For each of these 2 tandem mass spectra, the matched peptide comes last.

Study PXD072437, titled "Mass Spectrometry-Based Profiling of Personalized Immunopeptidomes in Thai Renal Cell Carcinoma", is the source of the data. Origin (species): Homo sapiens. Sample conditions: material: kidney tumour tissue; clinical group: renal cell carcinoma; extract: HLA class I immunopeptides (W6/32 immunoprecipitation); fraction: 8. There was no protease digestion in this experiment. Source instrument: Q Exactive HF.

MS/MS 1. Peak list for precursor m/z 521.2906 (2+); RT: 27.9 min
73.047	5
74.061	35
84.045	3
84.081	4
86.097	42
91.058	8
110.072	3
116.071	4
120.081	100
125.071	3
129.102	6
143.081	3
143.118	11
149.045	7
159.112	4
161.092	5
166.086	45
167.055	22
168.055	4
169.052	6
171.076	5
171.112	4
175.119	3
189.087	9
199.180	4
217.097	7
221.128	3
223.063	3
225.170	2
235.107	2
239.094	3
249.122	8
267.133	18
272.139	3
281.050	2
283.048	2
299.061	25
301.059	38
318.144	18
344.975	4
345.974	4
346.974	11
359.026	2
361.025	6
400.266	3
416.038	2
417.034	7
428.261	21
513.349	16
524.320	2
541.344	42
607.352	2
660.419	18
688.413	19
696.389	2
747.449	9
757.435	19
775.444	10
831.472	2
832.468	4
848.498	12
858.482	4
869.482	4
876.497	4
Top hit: RISAIFSTF
Posterior probability: 98%
Matched intensity: 64%
Bond coverage: 5 of 8
Neutral mass: 1040.567 Da
Explained peaks:
73.047	5	?
74.061	35	T immonium
84.045	3	?
84.081	4	?
86.097	42	L/I immonium
91.058	8	?
110.072	3	?
116.071	4	?
120.081	100	F immonium
125.071	3	?
129.102	6	?
143.081	3	?
143.118	11	?
149.045	7	?
159.112	4	?
161.092	5	internal ST-CO
166.086	45	y1+
167.055	22	?
168.055	4	?
169.052	6	?
171.076	5	internal ST-H2O
171.112	4	?
175.119	3	?
189.087	9	internal ST
199.180	4	?
217.097	7	internal FS-H2O
221.128	3	?
223.063	3	?
225.170	2	?
235.107	2	internal FS
239.094	3	?
249.122	8	y2-H2O+
267.133	18	y2+
272.139	3	?
281.050	2	?
283.048	2	?
299.061	25	?
301.059	38	?
318.144	18	?
344.975	4	?
345.974	4	?
346.974	11	?
359.026	2	?
361.025	6	?
400.266	3	a4+
416.038	2	?
417.034	7	?
428.261	21	b4+
513.349	16	a5+
524.320	2	b5-NH3+
541.344	42	b5+
607.352	2	?
660.419	18	a6+
688.413	19	b6+
696.389	2	?
747.449	9	a7+
757.435	19	b7-H2O+
775.444	10	b7+
831.472	2	?
832.468	4	?
848.498	12	a8+
858.482	4	b8-H2O+
869.482	4	?
876.497	4	b8+

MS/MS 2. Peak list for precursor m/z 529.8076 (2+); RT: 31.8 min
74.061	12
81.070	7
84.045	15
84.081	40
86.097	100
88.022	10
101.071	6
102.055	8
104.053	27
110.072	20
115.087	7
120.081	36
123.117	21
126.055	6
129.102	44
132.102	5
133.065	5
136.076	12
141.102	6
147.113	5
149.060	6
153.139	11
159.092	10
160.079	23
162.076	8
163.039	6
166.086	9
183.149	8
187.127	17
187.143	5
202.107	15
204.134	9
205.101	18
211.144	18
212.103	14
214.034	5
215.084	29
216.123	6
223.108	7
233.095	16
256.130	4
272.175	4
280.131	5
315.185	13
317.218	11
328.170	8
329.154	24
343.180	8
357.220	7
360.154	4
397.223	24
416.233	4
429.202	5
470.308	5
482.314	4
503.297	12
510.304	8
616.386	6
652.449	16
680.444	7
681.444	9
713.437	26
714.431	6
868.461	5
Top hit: MTLPLWIGK
Posterior probability: 98%
Matched intensity: 48%
Bond coverage: 7 of 8
Neutral mass: 1057.601 Da
Explained peaks:
74.061	12	T immonium
81.070	7	?
84.045	15	?
84.081	40	K-NH3 immonium
86.097	100	L/I immonium
88.022	10	?
101.071	6	?
102.055	8	?
104.053	27	M immonium
110.072	20	?
115.087	7	?
120.081	36	?
123.117	21	?
126.055	6	?
129.102	44	y1-H2O+
132.102	5	?
133.065	5	?
136.076	12	?
141.102	6	?
147.113	5	y1+
149.060	6	?
153.139	11	?
159.092	10	W immonium
160.079	23	?
162.076	8	?
163.039	6	?
166.086	9	?
183.149	8	?
187.127	17	?
187.143	5	?
202.107	15	?
204.134	9	y2+
205.101	18	a2+
211.144	18	?
212.103	14	?
214.034	5	?
215.084	29	b2-H2O+
216.123	6	?
223.108	7	?
233.095	16	b2+
256.130	4	?
272.175	4	?
280.131	5	?
315.185	13	?
317.218	11	y3+
328.170	8	b3-H2O+
329.154	24	?
343.180	8	?
357.220	7	y6++
360.154	4	?
397.223	24	internal PLW
416.233	4	?
429.202	5	?
470.308	5	?
482.314	4	?
503.297	12	y4+
510.304	8	internal LPLW
616.386	6	y5+
652.449	16	?
680.444	7	?
681.444	9	?
713.437	26	y6+
714.431	6	?
868.461	5	?